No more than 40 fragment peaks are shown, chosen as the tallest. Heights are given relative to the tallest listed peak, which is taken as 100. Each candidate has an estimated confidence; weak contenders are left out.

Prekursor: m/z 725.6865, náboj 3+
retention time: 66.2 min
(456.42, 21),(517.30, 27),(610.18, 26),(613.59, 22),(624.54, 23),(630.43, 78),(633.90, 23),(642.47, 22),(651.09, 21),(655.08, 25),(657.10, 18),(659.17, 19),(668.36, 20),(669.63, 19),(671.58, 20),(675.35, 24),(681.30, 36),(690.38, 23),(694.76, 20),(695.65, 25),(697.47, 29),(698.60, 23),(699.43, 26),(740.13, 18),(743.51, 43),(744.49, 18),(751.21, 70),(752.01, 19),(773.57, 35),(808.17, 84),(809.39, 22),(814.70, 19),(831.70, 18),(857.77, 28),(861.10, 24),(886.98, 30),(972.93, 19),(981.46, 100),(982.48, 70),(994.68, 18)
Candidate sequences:
1. DVSC[Carbamidomethyl]VNPPQVENAIIQNQK and a sodium ion in place of a proton (+21.982 Da), position not fixed by the fragments: toss-up
Neutral mass: 2174.038 Da
Ions assigned: 517.30 = y4, 624.54 = b11 2+, 630.43 = y5, 675.35 = b6, 681.30 = b12 2+, 743.51 = y6, 744.49 = y6 M+1, 751.21 = y13 2+, 773.57 = b14 2+, 808.17 = y14 2+, 814.70 = y7, 857.77 = y15 2+, 981.46 = y17 2+

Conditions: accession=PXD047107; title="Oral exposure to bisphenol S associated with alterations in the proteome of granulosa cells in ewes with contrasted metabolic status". The biological source of the sample is Ovis aries. Sample conditions: strain: Ile-de-France; material: granulosa cells from preovulatory follicles; fraction: gel band 1. enzyme=trypsin. Measured on LTQ Orbitrap Velos. Fragment masses are of low resolution, good to about 0.5 m/z.